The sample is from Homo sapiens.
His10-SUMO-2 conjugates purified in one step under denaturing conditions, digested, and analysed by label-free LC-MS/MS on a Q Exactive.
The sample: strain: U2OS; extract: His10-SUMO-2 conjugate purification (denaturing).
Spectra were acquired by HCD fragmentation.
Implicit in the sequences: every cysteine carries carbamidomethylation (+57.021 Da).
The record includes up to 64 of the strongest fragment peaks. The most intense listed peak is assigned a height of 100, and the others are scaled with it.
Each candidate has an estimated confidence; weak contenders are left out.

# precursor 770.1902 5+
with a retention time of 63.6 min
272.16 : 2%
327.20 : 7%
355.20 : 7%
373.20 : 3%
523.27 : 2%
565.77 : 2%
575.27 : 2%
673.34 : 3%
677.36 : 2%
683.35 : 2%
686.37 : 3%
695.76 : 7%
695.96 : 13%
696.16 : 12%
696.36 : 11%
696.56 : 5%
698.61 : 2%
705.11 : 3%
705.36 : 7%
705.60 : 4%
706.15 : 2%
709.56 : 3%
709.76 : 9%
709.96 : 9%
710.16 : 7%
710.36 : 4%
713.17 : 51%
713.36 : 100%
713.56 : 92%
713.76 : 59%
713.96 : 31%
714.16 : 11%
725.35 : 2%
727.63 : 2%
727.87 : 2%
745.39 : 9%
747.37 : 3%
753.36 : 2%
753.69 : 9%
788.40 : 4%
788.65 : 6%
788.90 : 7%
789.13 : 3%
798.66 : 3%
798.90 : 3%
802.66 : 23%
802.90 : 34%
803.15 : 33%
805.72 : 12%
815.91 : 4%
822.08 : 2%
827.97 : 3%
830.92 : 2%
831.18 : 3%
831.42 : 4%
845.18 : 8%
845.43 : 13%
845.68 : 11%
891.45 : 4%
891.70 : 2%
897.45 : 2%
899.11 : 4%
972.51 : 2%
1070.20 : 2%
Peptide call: ERSPGLGGGEGGSHGVIQDLSILHQHVQQQPAQHHR
P(correct): 60%
Measured neutral mass: 3845.915 Da
Marked peaks: 695.96 y33^5 M+1; 696.16 y33^5 M+2; 696.36 y33^5 M+3; 745.39 y6; 695.76 y33^5; 815.91 y13++; 373.20 y6++; 686.37 y17+++; 747.37 y12++; 972.51 y16++; 683.35 y11++